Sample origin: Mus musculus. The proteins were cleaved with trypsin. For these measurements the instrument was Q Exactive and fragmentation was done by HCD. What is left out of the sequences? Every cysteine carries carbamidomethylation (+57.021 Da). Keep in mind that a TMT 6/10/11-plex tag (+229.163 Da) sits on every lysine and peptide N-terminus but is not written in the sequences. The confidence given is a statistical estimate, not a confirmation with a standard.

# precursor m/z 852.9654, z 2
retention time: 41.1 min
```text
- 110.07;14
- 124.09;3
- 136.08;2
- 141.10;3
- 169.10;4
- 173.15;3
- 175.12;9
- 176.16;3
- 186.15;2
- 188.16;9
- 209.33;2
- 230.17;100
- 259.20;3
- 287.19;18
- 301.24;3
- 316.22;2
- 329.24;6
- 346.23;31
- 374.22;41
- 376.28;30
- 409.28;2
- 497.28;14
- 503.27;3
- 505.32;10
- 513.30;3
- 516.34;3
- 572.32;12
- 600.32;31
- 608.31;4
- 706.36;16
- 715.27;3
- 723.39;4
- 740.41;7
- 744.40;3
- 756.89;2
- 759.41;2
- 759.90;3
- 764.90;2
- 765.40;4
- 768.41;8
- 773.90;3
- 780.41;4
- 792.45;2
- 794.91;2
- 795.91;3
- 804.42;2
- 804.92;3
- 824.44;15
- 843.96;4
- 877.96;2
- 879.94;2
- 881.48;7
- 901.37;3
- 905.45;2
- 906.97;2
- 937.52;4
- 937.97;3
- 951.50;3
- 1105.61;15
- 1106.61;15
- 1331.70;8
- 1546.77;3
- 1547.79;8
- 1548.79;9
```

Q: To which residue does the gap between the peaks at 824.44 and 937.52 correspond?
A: The step is 113.08; leucine or isoleucine (L/I) has residue mass 113.08 and matches it.

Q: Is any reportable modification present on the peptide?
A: Yes (dioxidation on W9).

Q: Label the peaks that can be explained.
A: 376.28: y1, 505.32: y2, 723.39: y3, 824.44: y4, 937.52: y5, 1105.61: y7, 1331.70: y9, 287.19: b1, 374.22: b2, 600.32: b4, 768.41: b6, 706.36: y3-NH3, 259.20: a1, 346.23: a2, 572.32: a4, 740.41: a6, 843.96: parent-H2O(2+), 141.10: int(PA-CO), 169.10: int(PA), 230.17: intact tag, 1106.61: y7+i

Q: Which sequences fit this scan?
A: GSPEPAITW[Dioxidation]EK (probable)

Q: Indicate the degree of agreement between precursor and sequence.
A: We calculate m/z 852.9641, so the error is +1.6 ppm.

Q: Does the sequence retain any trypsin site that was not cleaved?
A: Count: 0.